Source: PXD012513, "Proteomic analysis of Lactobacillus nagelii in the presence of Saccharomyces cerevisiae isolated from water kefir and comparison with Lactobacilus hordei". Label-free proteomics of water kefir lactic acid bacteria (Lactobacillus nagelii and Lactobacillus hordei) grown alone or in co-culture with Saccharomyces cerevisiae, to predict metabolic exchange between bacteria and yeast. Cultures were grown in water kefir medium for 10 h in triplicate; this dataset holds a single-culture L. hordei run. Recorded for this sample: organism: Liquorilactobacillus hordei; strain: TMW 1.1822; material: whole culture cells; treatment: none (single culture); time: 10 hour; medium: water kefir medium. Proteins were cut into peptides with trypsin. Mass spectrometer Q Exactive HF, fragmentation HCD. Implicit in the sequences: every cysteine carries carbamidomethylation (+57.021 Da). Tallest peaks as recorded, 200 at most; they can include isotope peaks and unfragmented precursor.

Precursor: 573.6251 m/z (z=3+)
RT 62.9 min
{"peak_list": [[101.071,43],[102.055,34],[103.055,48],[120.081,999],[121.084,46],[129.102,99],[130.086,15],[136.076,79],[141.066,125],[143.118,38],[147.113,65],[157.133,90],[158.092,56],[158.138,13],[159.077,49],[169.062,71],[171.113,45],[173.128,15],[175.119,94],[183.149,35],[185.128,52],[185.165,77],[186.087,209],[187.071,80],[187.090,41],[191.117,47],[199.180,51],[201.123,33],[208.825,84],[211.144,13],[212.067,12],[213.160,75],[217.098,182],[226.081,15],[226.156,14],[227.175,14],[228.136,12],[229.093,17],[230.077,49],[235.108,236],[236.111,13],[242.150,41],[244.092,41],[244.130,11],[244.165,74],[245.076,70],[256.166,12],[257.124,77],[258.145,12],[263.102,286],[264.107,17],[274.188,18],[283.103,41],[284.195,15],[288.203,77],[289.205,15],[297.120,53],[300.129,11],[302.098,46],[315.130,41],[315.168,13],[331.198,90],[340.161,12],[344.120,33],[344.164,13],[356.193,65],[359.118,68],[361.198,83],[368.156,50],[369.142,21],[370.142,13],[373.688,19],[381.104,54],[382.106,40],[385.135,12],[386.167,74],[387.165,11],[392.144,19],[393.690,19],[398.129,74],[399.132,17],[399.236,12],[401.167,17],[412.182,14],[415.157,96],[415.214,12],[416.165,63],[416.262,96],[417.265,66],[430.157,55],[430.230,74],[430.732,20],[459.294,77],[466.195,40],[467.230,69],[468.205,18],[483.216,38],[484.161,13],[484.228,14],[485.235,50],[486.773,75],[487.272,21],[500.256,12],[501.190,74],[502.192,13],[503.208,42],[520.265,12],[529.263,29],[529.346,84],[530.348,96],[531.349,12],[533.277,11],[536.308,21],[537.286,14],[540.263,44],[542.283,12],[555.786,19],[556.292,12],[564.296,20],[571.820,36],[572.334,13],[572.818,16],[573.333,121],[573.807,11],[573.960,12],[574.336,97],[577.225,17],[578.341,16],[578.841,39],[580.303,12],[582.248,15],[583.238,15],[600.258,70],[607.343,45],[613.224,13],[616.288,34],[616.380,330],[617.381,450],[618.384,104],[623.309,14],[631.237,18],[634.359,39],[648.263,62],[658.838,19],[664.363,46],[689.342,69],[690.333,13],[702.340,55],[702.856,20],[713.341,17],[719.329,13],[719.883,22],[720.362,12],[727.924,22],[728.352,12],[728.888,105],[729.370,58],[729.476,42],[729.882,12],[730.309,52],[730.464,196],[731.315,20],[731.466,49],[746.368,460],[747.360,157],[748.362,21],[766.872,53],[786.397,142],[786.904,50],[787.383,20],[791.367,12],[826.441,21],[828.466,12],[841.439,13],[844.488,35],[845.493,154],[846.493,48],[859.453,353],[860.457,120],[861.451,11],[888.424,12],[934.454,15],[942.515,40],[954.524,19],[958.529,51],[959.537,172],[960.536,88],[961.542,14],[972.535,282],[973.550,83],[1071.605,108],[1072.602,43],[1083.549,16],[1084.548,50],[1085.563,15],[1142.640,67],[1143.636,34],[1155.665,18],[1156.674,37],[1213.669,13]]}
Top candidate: FDENAAVIIGDDKSPK
Confidence: confident, 99%
Formula: C75H119N19O27 | Calculated monoisotopic mass: 1717.8523 Da | Precursor mass error: +0.7 ppm | Intensity explained: 42% | Cleavages seen: 14 of 15 | Protein match: Large ribosomal subunit protein uL14 (rplN, A0A3S6QMG2) | Residues: 79-94 | Species: Liquorilactobacillus hordei | Neutral mass: 1717.853 Da
Peak assignments: y1 at 147.113, y2 at 244.165, y3 at 331.198, y4 at 459.294, y6 at 689.342, y7 at 746.368, y7 2+ at 373.688, y8 at 859.453, y8 2+ at 430.230, y9 at 972.535, y9 2+ at 486.773, y10 at 1071.605, y10 2+ at 536.308, y11 at 1142.640, y11 2+ at 571.820, y12 at 1213.669, y12 2+ at 607.343, y13 2+ at 664.363, y14 2+ at 728.888, y15 2+ at 786.397, b2 at 263.102, b3 at 392.144, b5 at 577.225, b6 at 648.263, y1-H2O at 129.102, y1-NH3 at 130.086, y2-H2O at 226.156, y7-H2O at 728.352, y8-H2O at 841.439, y9-H2O at 954.524, y14-H2O 2+ at 719.883, b6-NH3 at 631.237, b7-NH3 at 730.309, a2 at 235.108, internal-AAV at 242.150, internal-NAA at 257.124, internal-AVI at 284.195, internal-ENA-H2O at 297.120, internal-ENA at 315.130, internal-NAAV at 356.193, internal-DEN at 359.118, internal-ENAA at 386.167, internal-IGDD at 401.167, internal-DENA at 430.157, immonium E at 102.055, immonium F at 120.081, immonium F M+1 at 121.084, a2 M+1 at 236.111, b2 M+1 at 264.107, y8 2+ M+1 at 430.732, y9 2+ M+1 at 487.272, b7-NH3 M+1 at 731.315, y15 2+ M+1 at 786.904, y8 M+1 at 860.457, y10 M+1 at 1072.602, y11 M+1 at 1143.636